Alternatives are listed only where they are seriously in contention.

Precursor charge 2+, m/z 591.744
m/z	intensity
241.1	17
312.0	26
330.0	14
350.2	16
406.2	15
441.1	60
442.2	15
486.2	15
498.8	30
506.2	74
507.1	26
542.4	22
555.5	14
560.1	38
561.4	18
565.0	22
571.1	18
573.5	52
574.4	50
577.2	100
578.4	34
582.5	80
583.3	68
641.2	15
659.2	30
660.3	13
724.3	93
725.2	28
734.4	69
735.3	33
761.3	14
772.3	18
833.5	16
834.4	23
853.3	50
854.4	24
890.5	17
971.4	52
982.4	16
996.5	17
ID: EAEEFADEDK (confident, 99%)
Molecular formula: C49H71N11O23
Calculated mass: 1181.4724 Da
Explained intensity: 51%
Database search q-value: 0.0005
Stretches of unproven order: E1-A2, D7-K10
Annotated peaks: 506.2 [y(4)], 577.2 [y(5) +A], 724.3 [y(6) +F], 853.3 [y(7) +E], 982.4 [y(8) +E], 330.0 [b(3) +EAE], 312.0 [b(3)-18], 441.1 [b(4)-18], 659.2 [b(6)-18], 582.5 [prec-18^2], 442.2 [b(4)-18 M+1], 507.1 [y(4) M+1], 578.4 [y(5) M+1], 660.3 [b(6)-18 M+1], 725.2 [y(6) M+1], 854.4 [y(7) M+1]

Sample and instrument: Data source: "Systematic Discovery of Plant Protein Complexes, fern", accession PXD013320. Material from Ceratopteris richardii was analysed. Sample details: run type: fraction series; material: frond extract; extract: native extract, size exclusion chromatography. Peptides were produced with trypsin as the protease. Note that the instrument was Orbitrap Fusion. Fragment m/z values are accurate only to about 0.5.